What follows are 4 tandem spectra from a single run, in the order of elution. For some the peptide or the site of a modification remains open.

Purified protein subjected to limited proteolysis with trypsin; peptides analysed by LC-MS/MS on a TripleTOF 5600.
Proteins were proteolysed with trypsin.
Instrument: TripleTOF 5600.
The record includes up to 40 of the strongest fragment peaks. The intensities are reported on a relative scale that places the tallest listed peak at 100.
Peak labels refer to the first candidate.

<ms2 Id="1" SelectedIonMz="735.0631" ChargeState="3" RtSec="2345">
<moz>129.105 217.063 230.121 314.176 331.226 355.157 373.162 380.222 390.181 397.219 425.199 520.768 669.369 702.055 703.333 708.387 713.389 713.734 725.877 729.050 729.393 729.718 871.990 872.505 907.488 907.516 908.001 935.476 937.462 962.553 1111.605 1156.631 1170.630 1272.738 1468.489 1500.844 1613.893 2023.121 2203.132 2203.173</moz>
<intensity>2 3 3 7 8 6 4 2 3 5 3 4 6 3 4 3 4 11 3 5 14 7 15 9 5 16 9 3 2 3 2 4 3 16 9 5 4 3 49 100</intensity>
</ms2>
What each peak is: 2203.173: prec, 1272.738: y11, 907.516: y16++, 871.990: y15++, 729.393: prec-NH3+++, 713.734: prec-CH4SO+++, 331.226: y2, 397.219: b4-CH4SO, 1500.844: y13, 1156.631: y10-NH3, 1613.893: b14, 703.333: b6, 390.181: b3, 962.553: y17-H2O++
Candidates, best first:
1. M(ox)NKAELIDVLTQKLGSDRR: probable, 90%
Species: Mycobacterium tuberculosis

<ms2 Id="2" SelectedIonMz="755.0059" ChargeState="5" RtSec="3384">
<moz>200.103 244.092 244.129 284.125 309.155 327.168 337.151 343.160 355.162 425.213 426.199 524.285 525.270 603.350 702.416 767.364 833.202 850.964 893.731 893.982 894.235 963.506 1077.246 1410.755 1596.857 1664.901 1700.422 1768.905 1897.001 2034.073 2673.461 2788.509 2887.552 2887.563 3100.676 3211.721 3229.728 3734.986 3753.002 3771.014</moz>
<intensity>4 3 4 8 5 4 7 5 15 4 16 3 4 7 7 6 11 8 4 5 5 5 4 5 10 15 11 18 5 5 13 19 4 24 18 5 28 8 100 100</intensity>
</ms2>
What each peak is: 3771.014: prec, 3229.728: y29, 2788.509: y25, 3100.676: y28, 1768.905: y16, 426.199: b5-NH3, 355.162: b4-NH3, 1664.901: y30++, 2673.461: y24, 1700.422: y31++, 1596.857: y14, 284.125: b3-NH3, 2034.073: y18, 1897.001: y17, 1410.755: y12, 3211.721: y29-H2O, 343.160: int. VEN, 244.129: int. ATA, 525.270: b6-NH3, 425.213: b5-H2O, 2887.552: y26, 200.103: b2, 1077.246: y29+++, 524.285: b6-H2O, 244.092: int. EN
Candidates, best first:
1. QATAAVENVVDTIVRAVHKGDSVTITGFGVFEQRR: probable, 90%

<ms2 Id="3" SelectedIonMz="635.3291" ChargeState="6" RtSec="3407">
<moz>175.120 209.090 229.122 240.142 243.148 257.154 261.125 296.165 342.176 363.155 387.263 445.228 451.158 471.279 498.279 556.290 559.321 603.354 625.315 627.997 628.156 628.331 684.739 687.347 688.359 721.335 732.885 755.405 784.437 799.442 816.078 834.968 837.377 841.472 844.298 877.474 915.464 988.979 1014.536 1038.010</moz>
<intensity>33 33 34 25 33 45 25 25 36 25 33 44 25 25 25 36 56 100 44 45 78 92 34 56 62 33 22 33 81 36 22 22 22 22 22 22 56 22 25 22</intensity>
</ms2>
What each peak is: no ion series assigned
Candidates, best first: unknown

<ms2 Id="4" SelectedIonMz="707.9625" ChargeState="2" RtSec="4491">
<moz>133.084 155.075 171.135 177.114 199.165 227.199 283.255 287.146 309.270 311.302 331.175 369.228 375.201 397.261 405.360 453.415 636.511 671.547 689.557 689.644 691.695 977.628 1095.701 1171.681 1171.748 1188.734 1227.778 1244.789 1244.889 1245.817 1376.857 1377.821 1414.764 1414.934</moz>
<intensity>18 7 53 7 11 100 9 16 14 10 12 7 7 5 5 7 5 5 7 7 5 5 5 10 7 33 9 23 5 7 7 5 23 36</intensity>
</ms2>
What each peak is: no ion series assigned
Candidates, best first: unidentified